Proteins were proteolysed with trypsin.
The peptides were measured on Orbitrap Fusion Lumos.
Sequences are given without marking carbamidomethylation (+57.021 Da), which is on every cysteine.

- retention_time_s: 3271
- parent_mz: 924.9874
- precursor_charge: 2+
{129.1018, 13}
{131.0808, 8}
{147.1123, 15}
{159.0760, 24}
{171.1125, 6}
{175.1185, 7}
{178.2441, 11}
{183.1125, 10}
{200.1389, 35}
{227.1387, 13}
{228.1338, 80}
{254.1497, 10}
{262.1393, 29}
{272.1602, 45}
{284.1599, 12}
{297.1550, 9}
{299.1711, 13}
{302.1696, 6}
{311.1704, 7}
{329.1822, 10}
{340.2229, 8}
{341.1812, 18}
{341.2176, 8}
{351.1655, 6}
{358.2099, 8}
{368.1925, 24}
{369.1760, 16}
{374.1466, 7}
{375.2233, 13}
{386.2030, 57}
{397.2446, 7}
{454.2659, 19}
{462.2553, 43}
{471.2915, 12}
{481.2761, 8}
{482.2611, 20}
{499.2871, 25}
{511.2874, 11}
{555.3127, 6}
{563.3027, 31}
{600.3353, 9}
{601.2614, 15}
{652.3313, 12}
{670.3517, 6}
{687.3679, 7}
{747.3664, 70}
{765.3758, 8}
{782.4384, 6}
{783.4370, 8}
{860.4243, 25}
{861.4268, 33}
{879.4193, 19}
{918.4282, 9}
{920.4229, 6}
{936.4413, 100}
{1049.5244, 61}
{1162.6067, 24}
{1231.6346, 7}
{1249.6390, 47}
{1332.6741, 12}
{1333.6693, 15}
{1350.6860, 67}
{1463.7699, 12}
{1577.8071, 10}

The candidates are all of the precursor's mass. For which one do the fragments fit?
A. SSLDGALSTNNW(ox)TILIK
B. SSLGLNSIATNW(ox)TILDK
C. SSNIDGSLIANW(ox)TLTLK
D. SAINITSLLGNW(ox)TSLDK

D - SAINITSLLGNW(ox)TSLDK.

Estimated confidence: 0.90
Fragment matches:
- y8, 936.4413
- internal-IN, 228.1338
- y6-H2O, 747.3664
- y12, 1350.6860
- y9, 1049.5244
- b4, 386.2030
- y11, 1249.6390
- b3, 272.1602
- y4, 462.2553
- internal-IN-CO, 200.1389
- y5, 563.3027
- y2, 262.1393
- b5, 499.2871
- b2, 159.0760
- y10, 1162.6067
- b4-H2O, 368.1925
- b5-NH3, 482.2611
- y7, 879.4193
- b4-NH3, 369.1760
- y1, 147.1123
- y12-NH3, 1333.6693
- y3, 375.2233
- y1-H2O, 129.1018
- internal-AIN, 299.1711
- y12-H2O, 1332.6741
- internal-ITS-H2O, 284.1599
- y13, 1463.7699
- a5, 471.2915
- internal-NIT, 329.1822
- y14, 1577.8071
- b3-H2O, 254.1497
- y8-H2O, 918.4282
- b6, 600.3353
- a2, 131.0808
- a4, 358.2099
- b5-H2O, 481.2761
- y6, 765.3758
- internal-INI, 341.2176
- internal-GNW(ox), 374.1466
- internal-NIT-H2O, 311.1704
- b7, 687.3679
- y11-H2O, 1231.6346
- internal-LG, 171.1125
- internal-ITS, 302.1696
- b8-H2O, 782.4384